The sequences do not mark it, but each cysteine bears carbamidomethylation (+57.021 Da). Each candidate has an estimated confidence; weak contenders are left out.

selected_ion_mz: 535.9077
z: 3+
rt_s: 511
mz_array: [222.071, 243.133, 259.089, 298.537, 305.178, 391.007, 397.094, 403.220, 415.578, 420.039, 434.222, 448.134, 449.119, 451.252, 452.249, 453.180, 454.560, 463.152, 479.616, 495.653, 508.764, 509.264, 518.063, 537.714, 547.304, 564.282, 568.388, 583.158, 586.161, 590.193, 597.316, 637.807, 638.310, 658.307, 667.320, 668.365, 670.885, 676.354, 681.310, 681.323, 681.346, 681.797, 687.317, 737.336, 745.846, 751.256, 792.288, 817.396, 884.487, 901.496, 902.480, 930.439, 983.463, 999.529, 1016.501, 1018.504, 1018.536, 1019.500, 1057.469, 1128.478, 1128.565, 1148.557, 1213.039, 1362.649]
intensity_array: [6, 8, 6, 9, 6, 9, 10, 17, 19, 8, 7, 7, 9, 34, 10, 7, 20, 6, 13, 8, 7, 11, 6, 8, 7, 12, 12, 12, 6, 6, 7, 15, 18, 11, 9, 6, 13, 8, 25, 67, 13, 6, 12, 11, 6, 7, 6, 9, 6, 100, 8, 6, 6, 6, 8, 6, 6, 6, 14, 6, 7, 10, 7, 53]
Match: DESEEDPKEIEASK
Match confidence: almost certain, 99%
Alternative assignments: none in contention
Mods: none; Calculated monoisotopic mass: 1604.7053 Da; Precursor mass error: -2.5 ppm; Matched intensity: 38%; Bond coverage: 9 of 13; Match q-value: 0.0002; Source protein: Succinate--CoA ligase [ADP-forming] subunit beta (sucC, Q9AB94); Stretches of unproven order: P7-K8, A12-K14
Fragment annotation:
y3: 305.18
y4: 434.22
y5: 547.30
y6: 676.35
y8: 901.50
y8^2+: 451.25
y9^2+: 508.76
y11^2+: 637.81
y12^2+: 681.32
y13^2+: 745.85
b5: 590.19
y10-18^2+: 564.28
y13-17^2+: 737.34
y11^2+ isotope: 638.31

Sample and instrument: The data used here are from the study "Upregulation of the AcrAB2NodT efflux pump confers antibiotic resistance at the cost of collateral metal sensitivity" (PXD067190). Species of origin: Caulobacter vibrioides. Conditions of this sample: material: whole cells (total protein fraction). Enzyme: trypsin. Instrument = timsTOF Pro.